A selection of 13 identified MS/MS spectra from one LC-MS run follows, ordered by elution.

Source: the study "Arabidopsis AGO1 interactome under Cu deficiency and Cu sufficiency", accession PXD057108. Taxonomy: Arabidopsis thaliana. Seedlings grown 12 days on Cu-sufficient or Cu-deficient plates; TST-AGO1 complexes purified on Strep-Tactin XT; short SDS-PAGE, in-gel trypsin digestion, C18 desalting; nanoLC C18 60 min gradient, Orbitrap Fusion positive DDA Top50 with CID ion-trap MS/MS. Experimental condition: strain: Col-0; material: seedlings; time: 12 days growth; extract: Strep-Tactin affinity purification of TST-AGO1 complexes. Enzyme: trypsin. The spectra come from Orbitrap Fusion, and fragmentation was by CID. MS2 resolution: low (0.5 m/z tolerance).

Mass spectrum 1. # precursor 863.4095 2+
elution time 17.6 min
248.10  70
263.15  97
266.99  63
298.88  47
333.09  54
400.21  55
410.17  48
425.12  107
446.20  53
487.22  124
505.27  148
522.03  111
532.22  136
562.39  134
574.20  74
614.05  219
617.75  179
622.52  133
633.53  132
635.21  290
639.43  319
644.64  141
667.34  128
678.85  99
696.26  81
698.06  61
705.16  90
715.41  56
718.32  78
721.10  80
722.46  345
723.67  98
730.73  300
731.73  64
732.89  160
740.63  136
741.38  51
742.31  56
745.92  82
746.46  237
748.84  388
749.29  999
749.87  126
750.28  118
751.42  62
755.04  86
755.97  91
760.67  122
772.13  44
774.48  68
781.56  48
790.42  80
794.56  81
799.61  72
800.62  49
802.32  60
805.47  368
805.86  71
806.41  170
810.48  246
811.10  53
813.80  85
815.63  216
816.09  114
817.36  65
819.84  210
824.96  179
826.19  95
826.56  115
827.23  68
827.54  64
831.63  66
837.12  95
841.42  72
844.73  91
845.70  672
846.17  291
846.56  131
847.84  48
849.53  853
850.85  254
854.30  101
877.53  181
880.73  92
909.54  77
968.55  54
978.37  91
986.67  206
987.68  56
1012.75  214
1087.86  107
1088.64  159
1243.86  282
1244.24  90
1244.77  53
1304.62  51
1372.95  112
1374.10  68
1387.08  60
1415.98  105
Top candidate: SHEEGVTHPSSSSSVAK
Confidence: 99%
Precursor error: +4.6 ppm
Explained intensity: 19%
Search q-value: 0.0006
Labelled peaks:
849.53,y9
722.46,b7-H2O
639.43,b6
1243.86,y13
986.67,y10
877.53,b8
622.52,y13²⁺
1372.95,y14
1374.10,y14 iso1
831.63,y9-H2O
987.68,y10 iso1
968.55,y10-H2O
1304.62,b13-H2O

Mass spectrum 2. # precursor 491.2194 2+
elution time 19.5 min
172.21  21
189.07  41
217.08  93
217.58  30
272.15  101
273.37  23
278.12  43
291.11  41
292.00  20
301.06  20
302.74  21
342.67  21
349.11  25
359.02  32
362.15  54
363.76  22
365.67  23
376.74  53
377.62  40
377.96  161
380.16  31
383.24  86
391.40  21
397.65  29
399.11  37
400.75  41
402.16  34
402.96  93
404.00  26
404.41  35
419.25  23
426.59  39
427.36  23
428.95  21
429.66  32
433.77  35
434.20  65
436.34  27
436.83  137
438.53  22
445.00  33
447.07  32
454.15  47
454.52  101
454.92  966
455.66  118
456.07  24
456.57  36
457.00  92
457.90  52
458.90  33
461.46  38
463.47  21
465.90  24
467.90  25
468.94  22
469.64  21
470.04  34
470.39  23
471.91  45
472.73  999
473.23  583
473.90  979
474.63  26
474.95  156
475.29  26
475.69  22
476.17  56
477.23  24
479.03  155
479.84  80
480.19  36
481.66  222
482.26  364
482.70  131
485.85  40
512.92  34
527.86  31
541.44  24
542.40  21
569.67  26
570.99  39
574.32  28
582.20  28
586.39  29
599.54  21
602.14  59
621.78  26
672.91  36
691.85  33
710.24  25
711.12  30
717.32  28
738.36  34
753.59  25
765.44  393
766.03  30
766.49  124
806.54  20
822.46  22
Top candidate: SEYDSQPR
Confidence: 85%
Precursor error: +4.4 ppm
Explained intensity: 14%
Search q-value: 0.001
Labelled peaks:
765.44,y6
482.26,parent-H2O²⁺
272.15,y2
217.08,b2
383.24,y3-NH3 or y6²⁺
362.15,b3-H2O
189.07,a2
380.16,b3
582.20,b5
710.24,b6

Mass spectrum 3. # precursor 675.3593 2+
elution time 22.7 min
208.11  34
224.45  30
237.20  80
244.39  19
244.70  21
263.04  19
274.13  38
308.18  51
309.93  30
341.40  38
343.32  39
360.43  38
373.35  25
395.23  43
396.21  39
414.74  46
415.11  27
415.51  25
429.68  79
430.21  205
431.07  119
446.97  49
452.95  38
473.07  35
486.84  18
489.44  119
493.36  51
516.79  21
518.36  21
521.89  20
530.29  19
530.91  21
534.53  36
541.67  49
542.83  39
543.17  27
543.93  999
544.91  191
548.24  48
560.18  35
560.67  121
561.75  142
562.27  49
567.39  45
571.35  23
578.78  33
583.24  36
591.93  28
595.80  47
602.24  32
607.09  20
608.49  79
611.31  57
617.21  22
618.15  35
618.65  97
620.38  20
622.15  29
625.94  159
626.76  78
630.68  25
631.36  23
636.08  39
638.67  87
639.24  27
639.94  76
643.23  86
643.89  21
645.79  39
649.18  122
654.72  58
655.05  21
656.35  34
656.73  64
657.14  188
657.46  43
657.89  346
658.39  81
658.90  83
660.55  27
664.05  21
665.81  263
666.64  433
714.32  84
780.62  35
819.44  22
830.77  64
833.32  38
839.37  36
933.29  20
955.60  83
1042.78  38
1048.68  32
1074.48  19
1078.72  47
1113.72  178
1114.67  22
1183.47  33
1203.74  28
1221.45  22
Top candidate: VHASPVSTTPEPK
Confidence: 99%
Precursor error: +4.0 ppm
Explained intensity: 21%
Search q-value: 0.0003
Labelled peaks:
666.64,parent-H2O²⁺
430.21,y8²⁺
1113.72,y11
625.94,y12²⁺
489.44,b10²⁺
955.60,y9
237.20,b2
308.18,b3
395.23,b4
1203.74,b12
660.55,b7-H2O
373.35,y3
571.35,y5
1114.67,y11 iso1

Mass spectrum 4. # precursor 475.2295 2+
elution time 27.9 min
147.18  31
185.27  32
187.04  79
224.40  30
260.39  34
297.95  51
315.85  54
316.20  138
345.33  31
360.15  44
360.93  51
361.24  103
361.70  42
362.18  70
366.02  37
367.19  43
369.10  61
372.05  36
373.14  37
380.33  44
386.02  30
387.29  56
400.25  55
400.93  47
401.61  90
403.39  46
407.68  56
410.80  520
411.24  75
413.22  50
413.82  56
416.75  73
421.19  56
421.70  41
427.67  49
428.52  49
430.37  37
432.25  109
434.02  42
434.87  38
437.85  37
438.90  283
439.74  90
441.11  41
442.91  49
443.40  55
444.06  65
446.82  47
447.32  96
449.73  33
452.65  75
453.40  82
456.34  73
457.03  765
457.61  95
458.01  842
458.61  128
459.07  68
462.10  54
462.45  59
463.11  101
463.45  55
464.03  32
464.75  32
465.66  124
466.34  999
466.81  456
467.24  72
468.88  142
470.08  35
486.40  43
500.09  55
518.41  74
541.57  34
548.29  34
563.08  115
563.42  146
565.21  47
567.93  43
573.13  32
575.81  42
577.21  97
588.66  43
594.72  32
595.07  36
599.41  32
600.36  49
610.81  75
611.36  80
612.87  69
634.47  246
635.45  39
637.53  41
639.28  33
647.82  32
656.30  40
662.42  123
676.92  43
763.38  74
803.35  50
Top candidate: [Acetyl]-SGEGDTTLK
Confidence: 99%
Precursor error: +4.7 ppm
Explained intensity: 25%
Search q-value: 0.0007
Labelled peaks:
466.34,parent-H2O²⁺
410.80,y8²⁺
634.47,y6
316.20,b3
361.24,y3
577.21,y5
187.04,b2
763.38,y7
635.45,y6 iso1
373.14,b4
147.18,y1

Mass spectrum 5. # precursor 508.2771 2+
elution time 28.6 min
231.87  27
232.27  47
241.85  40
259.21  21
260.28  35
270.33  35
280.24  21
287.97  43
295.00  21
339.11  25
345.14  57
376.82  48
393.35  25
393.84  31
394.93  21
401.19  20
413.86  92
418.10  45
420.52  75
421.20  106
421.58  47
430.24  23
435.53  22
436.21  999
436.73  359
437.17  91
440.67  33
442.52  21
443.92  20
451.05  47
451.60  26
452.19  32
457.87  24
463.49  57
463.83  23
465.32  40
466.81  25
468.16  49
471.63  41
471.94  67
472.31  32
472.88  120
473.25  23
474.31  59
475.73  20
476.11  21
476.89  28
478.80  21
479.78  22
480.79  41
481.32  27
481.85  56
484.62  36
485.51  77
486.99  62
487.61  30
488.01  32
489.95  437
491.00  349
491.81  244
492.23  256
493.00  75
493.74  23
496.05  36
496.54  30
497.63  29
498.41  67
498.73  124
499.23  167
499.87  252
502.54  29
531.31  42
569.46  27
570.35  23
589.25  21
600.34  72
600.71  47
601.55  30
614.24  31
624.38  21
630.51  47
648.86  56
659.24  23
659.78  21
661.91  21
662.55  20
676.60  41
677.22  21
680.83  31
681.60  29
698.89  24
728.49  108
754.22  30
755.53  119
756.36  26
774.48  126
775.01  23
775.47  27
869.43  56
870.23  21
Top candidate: SSIQDPQLK
Confidence: 90%
Precursor error: +5.0 ppm
Explained intensity: 7%
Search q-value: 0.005
Labelled peaks:
499.23,parent-H2O²⁺
728.49,y6
421.20,y7²⁺
869.43,b8
531.31,b5

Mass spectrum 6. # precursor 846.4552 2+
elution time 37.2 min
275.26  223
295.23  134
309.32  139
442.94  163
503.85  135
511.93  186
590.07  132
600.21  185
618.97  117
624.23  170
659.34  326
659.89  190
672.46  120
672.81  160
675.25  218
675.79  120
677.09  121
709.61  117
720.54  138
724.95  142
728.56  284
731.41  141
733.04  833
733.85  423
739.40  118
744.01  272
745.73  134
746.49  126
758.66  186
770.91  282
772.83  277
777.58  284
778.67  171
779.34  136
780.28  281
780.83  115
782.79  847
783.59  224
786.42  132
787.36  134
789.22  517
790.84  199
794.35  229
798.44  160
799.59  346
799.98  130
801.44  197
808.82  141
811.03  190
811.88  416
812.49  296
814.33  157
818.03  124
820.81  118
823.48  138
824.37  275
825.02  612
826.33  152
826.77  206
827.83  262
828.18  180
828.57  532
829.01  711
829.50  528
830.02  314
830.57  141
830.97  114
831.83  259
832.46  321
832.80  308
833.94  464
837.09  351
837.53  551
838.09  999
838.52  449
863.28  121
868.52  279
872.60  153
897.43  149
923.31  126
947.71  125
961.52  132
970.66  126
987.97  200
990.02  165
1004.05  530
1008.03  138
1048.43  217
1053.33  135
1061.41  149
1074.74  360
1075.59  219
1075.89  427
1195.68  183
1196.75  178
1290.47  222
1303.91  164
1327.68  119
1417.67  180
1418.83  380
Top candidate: AGGFGDILTDQKVDKK
Confidence: 99%
Precursor error: +4.0 ppm
Explained intensity: 13%
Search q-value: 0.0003
Organism: Arabidopsis thaliana
Labelled peaks:
782.79,y14²⁺
837.53,parent-H2O²⁺
1075.89,b11
1074.74,y9
832.46,b9
275.26,y2
731.41,b8
745.73,y6
947.71,b10

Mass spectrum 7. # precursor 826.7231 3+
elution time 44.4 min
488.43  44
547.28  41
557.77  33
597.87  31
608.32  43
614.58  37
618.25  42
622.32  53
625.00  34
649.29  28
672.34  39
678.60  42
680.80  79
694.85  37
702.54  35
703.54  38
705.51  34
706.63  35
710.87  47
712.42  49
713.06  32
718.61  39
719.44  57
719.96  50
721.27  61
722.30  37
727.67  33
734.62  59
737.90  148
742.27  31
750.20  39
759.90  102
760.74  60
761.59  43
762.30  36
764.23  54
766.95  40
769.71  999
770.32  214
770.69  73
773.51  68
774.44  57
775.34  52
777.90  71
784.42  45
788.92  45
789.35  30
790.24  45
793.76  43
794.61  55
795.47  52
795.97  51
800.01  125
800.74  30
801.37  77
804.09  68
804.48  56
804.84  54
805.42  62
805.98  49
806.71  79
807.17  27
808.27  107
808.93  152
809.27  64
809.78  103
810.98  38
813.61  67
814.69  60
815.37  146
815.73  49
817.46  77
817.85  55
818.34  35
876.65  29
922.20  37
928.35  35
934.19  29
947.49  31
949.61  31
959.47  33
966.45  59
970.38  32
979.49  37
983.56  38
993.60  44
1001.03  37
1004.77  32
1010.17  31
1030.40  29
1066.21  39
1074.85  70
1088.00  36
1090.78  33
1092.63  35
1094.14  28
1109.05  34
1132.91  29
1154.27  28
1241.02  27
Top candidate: LDLREDESSSGGLDAESVAESSPK
Confidence: 90%
Precursor error: +2.8 ppm
Explained intensity: 4%
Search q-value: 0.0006
Labelled peaks:
737.90,b14²⁺
618.25,y6
547.28,y5

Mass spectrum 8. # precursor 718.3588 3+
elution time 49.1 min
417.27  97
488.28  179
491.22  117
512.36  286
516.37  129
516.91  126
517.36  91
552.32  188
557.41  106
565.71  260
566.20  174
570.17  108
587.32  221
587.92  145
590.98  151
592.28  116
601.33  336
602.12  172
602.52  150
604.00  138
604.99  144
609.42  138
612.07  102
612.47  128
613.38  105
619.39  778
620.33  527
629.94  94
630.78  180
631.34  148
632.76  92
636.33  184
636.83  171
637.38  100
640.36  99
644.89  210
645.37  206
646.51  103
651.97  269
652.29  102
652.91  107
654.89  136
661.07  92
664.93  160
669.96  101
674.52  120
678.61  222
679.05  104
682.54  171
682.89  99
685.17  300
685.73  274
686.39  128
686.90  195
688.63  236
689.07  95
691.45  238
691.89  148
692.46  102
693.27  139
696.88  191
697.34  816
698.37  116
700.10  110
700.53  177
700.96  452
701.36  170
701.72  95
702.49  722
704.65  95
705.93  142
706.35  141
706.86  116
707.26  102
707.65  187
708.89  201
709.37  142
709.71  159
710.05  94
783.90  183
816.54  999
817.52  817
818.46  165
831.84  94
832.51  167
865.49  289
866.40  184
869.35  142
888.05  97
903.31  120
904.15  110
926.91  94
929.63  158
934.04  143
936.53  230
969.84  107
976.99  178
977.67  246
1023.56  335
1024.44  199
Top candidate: TKNFPEAENVSAYDGLELR
Confidence: 99%
Precursor error: +5.1 ppm
Explained intensity: 16%
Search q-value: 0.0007
Labelled peaks:
702.49,y6
1023.56,y9
865.49,y7
512.36,y9²⁺ or y4-H2O
936.53,y8
587.32,y5
644.89,b12²⁺
1024.44,y9 iso1
866.40,y7 iso1
609.42,b11²⁺
516.37,b9²⁺
491.22,b4
417.27,y3

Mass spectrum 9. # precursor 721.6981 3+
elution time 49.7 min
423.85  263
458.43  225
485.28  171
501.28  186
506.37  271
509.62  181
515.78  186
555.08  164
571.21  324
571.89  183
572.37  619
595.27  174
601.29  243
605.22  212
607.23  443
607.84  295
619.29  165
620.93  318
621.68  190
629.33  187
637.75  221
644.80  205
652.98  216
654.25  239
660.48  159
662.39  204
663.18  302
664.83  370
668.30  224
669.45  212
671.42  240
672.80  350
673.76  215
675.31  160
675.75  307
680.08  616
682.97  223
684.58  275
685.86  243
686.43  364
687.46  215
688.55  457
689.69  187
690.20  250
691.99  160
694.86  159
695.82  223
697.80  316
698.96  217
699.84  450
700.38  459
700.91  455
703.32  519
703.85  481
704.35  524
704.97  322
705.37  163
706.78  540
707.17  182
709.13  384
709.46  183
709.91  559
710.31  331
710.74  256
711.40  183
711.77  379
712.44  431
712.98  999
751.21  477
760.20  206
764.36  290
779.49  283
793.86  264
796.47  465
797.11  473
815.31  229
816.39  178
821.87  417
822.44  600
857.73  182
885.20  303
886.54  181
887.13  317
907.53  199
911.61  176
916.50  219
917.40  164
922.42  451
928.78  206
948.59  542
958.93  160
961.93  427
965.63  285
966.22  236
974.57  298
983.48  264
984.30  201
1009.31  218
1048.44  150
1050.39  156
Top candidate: FGQPAAPFSAPAVSESSGQISK
Confidence: 90%
Precursor error: +3.7 ppm
Explained intensity: 10%
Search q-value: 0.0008
Labelled peaks:
572.37,b6
796.47,y16²⁺
922.42,y9
664.83,b14²⁺
974.57,b10
965.63,b20²⁺
501.28,b5
571.89,b12²⁺
619.29,y6

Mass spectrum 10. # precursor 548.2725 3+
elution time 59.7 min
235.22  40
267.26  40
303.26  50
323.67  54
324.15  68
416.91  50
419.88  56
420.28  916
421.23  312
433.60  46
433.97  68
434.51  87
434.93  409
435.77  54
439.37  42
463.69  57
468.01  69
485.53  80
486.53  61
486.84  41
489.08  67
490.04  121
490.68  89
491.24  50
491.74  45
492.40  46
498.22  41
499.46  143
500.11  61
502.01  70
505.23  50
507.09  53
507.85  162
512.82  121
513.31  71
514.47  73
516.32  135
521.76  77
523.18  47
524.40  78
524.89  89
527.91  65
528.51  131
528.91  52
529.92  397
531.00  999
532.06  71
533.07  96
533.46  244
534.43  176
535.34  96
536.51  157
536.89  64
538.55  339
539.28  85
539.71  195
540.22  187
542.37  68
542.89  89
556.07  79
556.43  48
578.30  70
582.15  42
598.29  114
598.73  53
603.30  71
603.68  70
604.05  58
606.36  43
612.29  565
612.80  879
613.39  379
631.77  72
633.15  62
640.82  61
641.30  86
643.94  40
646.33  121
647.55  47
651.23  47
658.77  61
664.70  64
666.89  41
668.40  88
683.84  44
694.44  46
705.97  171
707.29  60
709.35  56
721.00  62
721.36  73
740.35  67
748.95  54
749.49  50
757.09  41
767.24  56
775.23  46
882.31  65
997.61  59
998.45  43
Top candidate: KNDFDFTELLGESK
Confidence: 99%
Precursor error: +4.3 ppm
Explained intensity: 28%
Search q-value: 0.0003
Labelled peaks:
420.28,y4
612.80,b10²⁺
434.93,b7²⁺
421.23,y4 iso1
533.46,y5
499.46,b8²⁺
516.32,y5-NH3
646.33,y6
490.68,b8-NH3²⁺ or b8-H2O²⁺
641.30,b11²⁺
505.23,b4

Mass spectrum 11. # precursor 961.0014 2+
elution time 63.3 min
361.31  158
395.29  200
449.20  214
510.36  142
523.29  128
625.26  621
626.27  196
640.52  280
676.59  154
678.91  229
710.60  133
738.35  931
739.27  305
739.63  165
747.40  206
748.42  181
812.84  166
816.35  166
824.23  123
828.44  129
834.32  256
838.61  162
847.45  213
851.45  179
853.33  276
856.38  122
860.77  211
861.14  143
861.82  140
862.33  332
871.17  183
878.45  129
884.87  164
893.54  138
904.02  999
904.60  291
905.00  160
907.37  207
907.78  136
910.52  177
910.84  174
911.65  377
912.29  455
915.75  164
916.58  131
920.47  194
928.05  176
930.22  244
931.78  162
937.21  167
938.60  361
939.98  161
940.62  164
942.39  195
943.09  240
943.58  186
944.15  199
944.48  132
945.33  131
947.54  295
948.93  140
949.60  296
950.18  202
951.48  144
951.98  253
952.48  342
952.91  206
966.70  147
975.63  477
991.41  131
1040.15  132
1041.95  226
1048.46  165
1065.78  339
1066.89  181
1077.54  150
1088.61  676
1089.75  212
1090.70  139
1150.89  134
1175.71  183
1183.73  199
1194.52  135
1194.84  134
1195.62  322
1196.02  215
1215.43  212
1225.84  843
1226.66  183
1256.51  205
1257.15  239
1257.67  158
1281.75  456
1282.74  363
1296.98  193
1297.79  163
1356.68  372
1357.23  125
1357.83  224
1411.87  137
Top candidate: VVVQTLSEVDILDDGYR
Confidence: 99%
Precursor error: +2.2 ppm
Explained intensity: 28%
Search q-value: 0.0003
Labelled peaks:
738.35,y6
625.26,y5
1281.75,y11
911.65,y16²⁺
1282.74,y11 iso1
952.48,parent-H2O²⁺
1065.78,y9
862.33,y15²⁺
739.27,y6 iso1
640.52,b6
395.29,y3
1183.73,b11
626.27,y5 iso1
1296.98,b12
1066.89,y9 iso1
851.45,y7
1297.79,b12 iso1
838.61,b8-H2O
966.70,y8
510.36,y4 or b5-NH3
1411.87,b13
1194.52,y10
710.60,b7-NH3

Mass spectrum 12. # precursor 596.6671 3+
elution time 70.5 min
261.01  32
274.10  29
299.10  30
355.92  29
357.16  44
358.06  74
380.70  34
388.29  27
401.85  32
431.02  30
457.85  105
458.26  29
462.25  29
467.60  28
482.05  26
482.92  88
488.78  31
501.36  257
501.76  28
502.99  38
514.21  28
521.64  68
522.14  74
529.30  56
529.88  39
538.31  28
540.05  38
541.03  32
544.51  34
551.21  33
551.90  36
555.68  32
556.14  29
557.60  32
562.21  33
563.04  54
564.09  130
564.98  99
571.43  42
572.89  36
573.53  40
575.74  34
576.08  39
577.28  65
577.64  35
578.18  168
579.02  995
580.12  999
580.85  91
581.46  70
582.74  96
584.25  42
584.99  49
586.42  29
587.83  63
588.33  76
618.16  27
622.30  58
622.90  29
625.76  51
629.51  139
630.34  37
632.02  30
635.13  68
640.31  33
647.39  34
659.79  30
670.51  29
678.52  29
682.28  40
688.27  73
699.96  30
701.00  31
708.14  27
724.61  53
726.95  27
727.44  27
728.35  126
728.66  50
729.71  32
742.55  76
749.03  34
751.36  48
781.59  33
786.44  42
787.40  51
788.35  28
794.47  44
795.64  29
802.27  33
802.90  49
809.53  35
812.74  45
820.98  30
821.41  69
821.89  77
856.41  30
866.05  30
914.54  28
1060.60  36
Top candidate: ALNNQFVSWVQLQLK
Confidence: 90%
Precursor error: +3.6 ppm
Explained intensity: 27%
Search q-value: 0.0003
Labelled peaks:
580.12,b10²⁺
501.36,y4
629.51,y5
728.35,y6
457.85,y7²⁺
787.40,b7
630.34,y5 iso1
1060.60,b9
299.10,b3
914.54,y7
788.35,b7 iso1
388.29,y3

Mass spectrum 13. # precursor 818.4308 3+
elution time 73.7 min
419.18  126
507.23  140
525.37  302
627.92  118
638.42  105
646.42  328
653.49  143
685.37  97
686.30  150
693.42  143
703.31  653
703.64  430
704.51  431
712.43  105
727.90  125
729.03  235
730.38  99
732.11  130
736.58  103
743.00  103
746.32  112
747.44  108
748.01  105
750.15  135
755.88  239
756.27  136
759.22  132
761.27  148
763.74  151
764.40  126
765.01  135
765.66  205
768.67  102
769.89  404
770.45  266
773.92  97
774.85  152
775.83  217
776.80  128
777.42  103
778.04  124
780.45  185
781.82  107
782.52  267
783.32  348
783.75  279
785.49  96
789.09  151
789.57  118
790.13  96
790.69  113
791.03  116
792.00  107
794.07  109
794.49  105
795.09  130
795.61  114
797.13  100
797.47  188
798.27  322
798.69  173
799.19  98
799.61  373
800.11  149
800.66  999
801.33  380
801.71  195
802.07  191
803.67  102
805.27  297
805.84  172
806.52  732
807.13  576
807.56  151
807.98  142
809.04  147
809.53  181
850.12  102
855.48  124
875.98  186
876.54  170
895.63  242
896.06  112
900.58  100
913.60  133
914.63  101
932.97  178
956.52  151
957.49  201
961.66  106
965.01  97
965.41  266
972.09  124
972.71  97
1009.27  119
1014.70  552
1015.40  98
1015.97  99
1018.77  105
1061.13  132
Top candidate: GLSGPLPADVAM[Oxidation]ELNGVLGNLNGTK
Confidence: 90%
Precursor error: +3.0 ppm
Explained intensity: 13%
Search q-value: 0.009
Organism: Arabidopsis thaliana
Labelled peaks:
703.31,y7
769.89,b16²⁺
646.42,y6
525.37,b6
693.42,b8
419.18,y4
627.92,b13²⁺
961.66,b20²⁺
773.92,y15²⁺
972.71,y10
965.01,y19²⁺